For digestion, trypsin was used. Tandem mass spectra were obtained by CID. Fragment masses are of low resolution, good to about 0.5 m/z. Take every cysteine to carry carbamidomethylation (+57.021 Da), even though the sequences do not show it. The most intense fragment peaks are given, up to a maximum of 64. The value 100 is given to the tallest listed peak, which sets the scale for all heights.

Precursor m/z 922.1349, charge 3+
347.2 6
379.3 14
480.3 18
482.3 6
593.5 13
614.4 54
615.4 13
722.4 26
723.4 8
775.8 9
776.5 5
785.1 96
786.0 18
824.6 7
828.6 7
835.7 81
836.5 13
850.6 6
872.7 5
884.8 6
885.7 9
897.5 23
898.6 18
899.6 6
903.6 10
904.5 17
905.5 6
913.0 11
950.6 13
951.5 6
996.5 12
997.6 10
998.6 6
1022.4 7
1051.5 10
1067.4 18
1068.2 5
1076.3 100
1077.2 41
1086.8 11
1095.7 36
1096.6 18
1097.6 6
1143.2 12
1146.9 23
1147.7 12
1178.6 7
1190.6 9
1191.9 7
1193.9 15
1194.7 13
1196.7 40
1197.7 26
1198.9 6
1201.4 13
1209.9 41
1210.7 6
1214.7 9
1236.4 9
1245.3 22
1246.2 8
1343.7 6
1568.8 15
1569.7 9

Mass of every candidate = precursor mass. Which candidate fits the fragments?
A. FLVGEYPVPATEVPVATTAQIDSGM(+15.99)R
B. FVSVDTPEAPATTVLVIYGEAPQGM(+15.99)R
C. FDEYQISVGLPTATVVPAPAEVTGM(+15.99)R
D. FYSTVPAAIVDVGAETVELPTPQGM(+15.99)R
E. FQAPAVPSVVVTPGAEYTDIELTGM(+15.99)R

Chosen: E (FQAPAVPSVVVTPGAEYTDIELTGM(+15.99)R).

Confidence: almost certain, 99%
Interpreted peaks: 347.2 -> b3; 379.3 -> y3; 480.3 -> y4; 593.5 -> y5; 614.4 -> b6; 615.4 -> b6 M+1; 722.4 -> y6; 723.4 -> y6 M+1; 775.8 -> b16^2 or y14-H2O^2; 785.1 -> y14^2; 835.7 -> y15^2; 884.8 -> y16^2; 897.5 -> b9; 950.6 -> y8; 951.5 -> y8 M+1; 996.5 -> b10; 1022.4 -> b20^2; 1051.5 -> y9; 1076.3 -> y20^2; 1086.8 -> b21^2; 1095.7 -> b11; 1096.6 -> b11 M+1; 1143.2 -> b22^2; 1178.6 -> b12-H2O; 1193.9 -> b23^2; 1196.7 -> b12; 1197.7 -> b12 M+1; 1209.9 -> y23^2; 1214.7 -> y10; 1236.4 -> y24-H2O^2; 1245.3 -> y24^2; 1343.7 -> y11; 1568.8 -> y14; 1569.7 -> y14 M+1